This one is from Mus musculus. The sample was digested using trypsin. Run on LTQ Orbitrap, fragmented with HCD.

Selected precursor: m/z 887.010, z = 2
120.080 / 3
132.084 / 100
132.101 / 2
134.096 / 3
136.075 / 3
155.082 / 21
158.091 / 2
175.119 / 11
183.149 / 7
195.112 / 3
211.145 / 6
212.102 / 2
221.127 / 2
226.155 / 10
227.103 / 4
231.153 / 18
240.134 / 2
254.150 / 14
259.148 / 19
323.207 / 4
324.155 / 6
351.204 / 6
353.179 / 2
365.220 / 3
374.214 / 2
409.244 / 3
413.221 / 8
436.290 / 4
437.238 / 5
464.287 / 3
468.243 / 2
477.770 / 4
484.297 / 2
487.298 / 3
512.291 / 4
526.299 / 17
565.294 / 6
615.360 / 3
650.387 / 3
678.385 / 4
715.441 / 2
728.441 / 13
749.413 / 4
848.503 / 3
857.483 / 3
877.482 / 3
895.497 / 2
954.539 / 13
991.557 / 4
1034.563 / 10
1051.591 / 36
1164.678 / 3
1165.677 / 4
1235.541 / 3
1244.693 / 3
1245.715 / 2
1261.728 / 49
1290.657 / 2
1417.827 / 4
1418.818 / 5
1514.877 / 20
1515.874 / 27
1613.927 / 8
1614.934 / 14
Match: [Dimethyl]-MVPGVPLPPEIQLAQR
Estimated confidence: 90%
Runners-up: none close
Elemental formula: C81H137N21O21S; Monoisotopic mass: 1772.0019 Da; Bonds covered: 14 of 15; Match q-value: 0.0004; Source protein: Ribosomal RNA processing protein 1 homolog A (Rrp1, P56183); Precursor neutral mass: 1772.005 Da; Residues whose order the peaks leave open: A14-Q15
Peak labels: a1 132.084, internal-PG 155.082, y1-17 158.091, y1 175.119, internal-PL-28 183.149, internal-PP 195.112, internal-PL 211.145, internal-PE 227.103, a2 231.153, internal-VPG 254.150, b2 259.148, internal-PPE 324.155, internal-PGVP 351.204, y3 374.214, b4 413.221, internal-LPPE 437.238, internal-PGVPL 464.287, internal-PEIQ 468.243, y8(2+) 477.770, a5 484.297, y4 487.298, b5 512.291, y9(2+) 526.299, y5 615.360, internal-PPEIQL 678.385, y6 728.441, y7 857.483, y8 954.539, y9-17 1034.563, y9 1051.591, y10 1164.678, y10+i 1165.677, y11-17 1244.693, y11 1261.728, y13 1417.827, y13+i 1418.818, y14 1514.877, y14+i 1515.874, y15 1613.927, y15+i 1614.934